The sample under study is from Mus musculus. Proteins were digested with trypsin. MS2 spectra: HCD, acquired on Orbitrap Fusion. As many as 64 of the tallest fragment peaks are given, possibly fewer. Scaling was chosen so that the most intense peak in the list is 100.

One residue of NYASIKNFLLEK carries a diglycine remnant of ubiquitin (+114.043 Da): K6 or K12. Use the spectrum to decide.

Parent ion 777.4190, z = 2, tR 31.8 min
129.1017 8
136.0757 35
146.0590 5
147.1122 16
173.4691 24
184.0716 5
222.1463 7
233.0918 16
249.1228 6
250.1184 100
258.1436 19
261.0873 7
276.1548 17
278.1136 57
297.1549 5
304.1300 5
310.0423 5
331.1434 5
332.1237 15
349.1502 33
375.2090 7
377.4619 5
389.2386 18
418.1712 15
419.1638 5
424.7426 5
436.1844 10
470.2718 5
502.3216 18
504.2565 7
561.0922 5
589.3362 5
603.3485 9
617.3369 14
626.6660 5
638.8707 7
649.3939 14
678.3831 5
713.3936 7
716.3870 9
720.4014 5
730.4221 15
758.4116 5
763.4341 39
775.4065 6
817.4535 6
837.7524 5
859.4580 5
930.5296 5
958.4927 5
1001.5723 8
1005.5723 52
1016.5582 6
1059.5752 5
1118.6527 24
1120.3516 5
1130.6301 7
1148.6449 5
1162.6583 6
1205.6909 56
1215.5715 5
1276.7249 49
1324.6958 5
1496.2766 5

Site = K6; peptide = NYASIK(gg)NFLLEK. Localization to K6 is in line with y2 at 276.1548, y3 at 389.2386 and y4 at 502.3216; localization to K12 is not.

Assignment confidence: 99%
Peak identities:
a2: 250.12
b2: 278.11
y9: 1205.69
y7: 1005.57
y10: 1276.72
y6: 763.43
imm. Y: 136.08
b3: 349.15
y8: 1118.65
y2-H2O: 258.14
y4: 502.32
y3: 389.24
y2: 276.15
y1: 147.11
b4-H2O: 418.17
b3-NH3: 332.12
y5: 649.39
internal IK(gg)NF: 617.34
b4: 436.18
y9++: 603.35
y1-H2O: 129.10
b2-NH3: 261.09
internal K(gg)NF: 504.26
y10++: 638.87
internal IK(gg)N: 470.27
y11++: 720.40
b3-H2O: 331.14